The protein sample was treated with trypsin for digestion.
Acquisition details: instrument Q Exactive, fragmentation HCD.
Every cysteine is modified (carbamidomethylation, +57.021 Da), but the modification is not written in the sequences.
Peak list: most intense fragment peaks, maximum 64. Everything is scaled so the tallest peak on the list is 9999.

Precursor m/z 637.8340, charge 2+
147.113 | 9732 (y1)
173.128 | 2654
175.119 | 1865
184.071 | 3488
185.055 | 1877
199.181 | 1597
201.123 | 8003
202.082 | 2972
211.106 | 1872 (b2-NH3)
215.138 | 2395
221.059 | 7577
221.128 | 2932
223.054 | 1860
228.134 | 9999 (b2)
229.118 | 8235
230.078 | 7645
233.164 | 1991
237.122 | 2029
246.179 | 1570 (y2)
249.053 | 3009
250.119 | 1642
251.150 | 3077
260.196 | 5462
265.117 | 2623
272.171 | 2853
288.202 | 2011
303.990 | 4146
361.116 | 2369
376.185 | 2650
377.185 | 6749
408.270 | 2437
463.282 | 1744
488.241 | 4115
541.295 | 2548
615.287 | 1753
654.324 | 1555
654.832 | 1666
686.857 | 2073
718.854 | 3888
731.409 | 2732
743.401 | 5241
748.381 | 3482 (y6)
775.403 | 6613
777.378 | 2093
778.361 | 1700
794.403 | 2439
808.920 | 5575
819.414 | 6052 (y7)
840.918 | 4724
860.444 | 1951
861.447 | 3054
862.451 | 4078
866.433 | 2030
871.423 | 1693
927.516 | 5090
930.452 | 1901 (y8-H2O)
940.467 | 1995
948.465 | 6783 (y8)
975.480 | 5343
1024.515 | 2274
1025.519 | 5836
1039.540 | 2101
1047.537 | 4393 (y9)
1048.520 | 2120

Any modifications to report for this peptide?
No, there is none to report.

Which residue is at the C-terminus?
That is lysine (K).

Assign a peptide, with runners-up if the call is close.
LNVEAANWMVK
Confidence: 0.99

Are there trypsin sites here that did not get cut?
None were missed.

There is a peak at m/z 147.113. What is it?
m/z 147.113: y1, the last residue (K), charge 1+.

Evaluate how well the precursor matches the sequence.
The calculated m/z is 637.8317, so the error is +3.6 ppm.